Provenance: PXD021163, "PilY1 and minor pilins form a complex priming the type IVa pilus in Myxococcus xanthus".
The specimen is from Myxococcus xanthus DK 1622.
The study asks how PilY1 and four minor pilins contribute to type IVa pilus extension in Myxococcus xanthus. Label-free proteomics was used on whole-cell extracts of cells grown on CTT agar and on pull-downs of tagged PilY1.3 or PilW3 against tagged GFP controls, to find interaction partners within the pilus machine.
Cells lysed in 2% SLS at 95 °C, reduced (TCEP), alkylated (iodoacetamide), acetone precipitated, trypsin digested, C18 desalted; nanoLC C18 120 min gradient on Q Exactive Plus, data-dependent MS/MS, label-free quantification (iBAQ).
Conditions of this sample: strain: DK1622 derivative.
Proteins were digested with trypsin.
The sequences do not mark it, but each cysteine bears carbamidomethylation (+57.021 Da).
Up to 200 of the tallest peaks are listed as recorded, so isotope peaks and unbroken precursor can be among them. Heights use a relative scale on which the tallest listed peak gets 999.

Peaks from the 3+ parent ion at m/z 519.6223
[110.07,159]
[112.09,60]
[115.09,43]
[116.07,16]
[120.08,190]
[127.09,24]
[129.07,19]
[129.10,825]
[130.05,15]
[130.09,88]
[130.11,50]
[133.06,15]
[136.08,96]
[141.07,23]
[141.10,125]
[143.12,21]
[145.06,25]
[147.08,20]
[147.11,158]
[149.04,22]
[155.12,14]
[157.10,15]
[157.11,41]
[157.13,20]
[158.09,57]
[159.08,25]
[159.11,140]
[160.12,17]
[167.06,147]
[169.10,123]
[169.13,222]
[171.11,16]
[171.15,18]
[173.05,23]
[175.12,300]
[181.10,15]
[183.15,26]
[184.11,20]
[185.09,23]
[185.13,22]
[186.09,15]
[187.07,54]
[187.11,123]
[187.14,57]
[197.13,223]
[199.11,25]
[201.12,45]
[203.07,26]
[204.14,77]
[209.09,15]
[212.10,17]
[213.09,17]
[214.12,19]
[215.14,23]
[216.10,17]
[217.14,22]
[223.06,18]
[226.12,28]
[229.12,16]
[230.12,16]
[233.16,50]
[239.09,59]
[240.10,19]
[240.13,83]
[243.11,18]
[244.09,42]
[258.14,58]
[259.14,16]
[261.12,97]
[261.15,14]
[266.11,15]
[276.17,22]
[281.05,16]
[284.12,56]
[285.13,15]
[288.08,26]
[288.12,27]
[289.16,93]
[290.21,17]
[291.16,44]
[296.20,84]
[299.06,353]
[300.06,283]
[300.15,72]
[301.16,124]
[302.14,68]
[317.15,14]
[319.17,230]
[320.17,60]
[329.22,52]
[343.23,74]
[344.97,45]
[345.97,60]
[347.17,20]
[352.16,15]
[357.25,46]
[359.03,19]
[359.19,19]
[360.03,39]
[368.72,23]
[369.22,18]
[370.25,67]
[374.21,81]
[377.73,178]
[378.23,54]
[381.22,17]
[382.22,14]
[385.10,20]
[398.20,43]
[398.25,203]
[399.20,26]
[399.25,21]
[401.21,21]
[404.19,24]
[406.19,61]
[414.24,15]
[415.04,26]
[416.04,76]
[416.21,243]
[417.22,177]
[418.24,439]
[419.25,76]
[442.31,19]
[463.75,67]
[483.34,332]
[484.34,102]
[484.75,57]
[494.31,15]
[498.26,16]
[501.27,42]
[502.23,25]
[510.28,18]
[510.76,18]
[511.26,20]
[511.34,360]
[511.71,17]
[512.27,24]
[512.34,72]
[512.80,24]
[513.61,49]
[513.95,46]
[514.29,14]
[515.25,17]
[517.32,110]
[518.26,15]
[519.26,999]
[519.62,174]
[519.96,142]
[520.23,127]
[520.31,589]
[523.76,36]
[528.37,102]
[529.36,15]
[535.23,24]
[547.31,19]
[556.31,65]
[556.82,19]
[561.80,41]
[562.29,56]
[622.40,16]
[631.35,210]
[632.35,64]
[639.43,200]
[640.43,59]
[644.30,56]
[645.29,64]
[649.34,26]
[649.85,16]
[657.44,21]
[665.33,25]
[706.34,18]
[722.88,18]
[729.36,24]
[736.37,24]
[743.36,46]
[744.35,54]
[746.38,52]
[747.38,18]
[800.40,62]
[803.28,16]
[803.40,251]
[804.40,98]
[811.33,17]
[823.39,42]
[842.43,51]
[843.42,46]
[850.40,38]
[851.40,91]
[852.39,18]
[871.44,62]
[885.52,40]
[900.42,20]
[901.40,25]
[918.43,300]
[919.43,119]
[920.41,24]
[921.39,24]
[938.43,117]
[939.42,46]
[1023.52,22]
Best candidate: RIGAIKN[+0.9840]GDNVVGSR (99%)
Formula: C64H113N23O22
Bond coverage: 9 of 14
Order taken from the database: R1-A4, N10-V11, G13-S14
Fragment ions: 418.24 [y4]; 511.34 [b5]; 483.34 [a5]; 175.12 [y1]; 918.43 [y9]; 803.40 [y8]; 319.17 [y3]; 631.35 [y6]; 398.25 [b4]; 639.43 [b6]; 377.73 [b7(2+)]; 519.62 [prec(3+)]; 519.96 [prec(3+) 13C]; 301.16 [y3-H2O]; 919.43 [y9 13C]; 484.34 [a5 13C]; 804.40 [y8 13C]; 419.25 [y4 13C]; 512.34 [b5 13C]; 370.25 [a4]; 463.75 [b9(2+)]; 112.09 [R-NH3 immonium]; 158.09 [y1-NH3]; 378.23 [b7(2+) 13C]; 746.38 [y7]; 157.11 [y1-H2O]; 561.80 [b11-NH3(2+)]; 523.76 [y10(2+)]; 288.08 [N[+0.9840]GD internal]; 901.40 [y9-NH3]; 512.27 [b10-NH3(2+)]; 127.09 [b2-NH3(2+)]; 368.72 [b7-H2O(2+)]; 1023.52 [b10-NH3]; 401.21 [y4-NH3]; 399.25 [b4 13C]; 900.42 [y9-H2O]; 747.38 [y7 13C]; 369.22 [b7-H2O(2+) 13C]; 381.22 [b4-NH3]; 622.40 [b6-NH3]; 494.31 [b5-NH3]